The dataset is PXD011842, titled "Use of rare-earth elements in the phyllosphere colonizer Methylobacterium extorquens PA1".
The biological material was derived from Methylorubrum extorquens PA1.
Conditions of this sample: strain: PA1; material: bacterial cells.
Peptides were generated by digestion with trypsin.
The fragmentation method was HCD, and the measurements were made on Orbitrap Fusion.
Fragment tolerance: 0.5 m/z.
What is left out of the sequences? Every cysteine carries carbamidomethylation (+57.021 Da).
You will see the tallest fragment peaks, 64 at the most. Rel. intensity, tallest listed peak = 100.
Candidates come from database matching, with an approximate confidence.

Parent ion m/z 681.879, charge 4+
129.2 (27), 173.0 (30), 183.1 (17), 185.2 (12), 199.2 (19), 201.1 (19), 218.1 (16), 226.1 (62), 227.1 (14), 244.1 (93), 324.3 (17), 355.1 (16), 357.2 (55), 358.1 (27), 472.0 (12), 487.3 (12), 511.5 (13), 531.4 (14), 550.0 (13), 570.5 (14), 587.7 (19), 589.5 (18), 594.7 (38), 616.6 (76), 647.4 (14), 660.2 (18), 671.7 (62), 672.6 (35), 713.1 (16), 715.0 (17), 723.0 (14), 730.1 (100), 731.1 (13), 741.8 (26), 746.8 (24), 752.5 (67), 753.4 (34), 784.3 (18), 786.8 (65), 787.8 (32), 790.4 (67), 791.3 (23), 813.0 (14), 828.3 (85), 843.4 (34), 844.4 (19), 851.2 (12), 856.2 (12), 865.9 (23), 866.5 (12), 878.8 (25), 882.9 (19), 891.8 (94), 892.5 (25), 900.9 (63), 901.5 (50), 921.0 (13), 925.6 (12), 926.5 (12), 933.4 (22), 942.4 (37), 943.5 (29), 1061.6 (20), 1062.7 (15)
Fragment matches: 129.2 y1-H2O, 201.1 y2-NH3, 218.1 y2, 226.1 b2-H2O, 244.1 b2, 355.1 y3, 357.2 b3, 531.4 y10++, 594.7 y17+++, 616.6 y12++, 660.2 y6, 730.1 y14++, 752.5 y21+++, 786.8 y15++, 790.4 y22+++, 843.4 y16++, 891.8 y17++, 926.5 b8-NH3, 942.4 y18++, 1061.6 y10 or b20++
Best match: [+43.0058]-SILIDEKTPILVQGITGDKGTFHAK
Reliability: 0.75
Measured neutral mass: 2723.487 Da